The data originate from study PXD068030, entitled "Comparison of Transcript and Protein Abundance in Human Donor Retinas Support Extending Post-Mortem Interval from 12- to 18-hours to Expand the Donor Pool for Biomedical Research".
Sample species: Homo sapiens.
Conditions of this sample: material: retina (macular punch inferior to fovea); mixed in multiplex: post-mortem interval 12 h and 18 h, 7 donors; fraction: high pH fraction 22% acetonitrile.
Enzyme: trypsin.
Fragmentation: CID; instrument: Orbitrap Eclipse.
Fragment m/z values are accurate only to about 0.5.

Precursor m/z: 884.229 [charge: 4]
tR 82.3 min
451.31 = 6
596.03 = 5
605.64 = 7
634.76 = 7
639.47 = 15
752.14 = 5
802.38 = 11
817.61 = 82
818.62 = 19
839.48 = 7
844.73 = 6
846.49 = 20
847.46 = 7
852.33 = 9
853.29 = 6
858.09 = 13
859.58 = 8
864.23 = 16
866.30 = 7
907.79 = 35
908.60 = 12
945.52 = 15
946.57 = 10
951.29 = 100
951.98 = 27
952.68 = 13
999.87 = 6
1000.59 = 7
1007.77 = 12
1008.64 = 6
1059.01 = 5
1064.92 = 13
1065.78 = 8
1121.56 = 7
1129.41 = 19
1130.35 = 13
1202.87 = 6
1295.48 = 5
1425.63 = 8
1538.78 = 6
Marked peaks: 596.03 y10++; 605.64 y16+++; 639.47 b9++; 802.38 y21+++; 817.61 b12++; 846.49 b5; 847.46 b5 M+1; 858.09 y23-H2O+++ or y23-NH3+++; 864.23 y23+++; 907.79 y16++; 945.52 b6; 951.29 y17++; 1007.77 y18++; 1064.92 y19++; 1129.41 y20++; 1202.87 y21++; 1295.48 y23++
Sequence: (tmtpro)-IGELEVGQM(ox)ENISPGQIIDEPIRPVNIPR (high)
Formula: C148[13C]7H258N40[15N]2O49S | Cleavages seen: 9 of 28 | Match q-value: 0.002 | Protein match: Unconventional myosin-Va (MYO5A, Q9Y4I1) | Organism: Homo sapiens | Measured neutral mass: 3532.887 Da | Residues whose order the peaks leave open: I1-E5, G7-Q8, P14-D19, E20-R29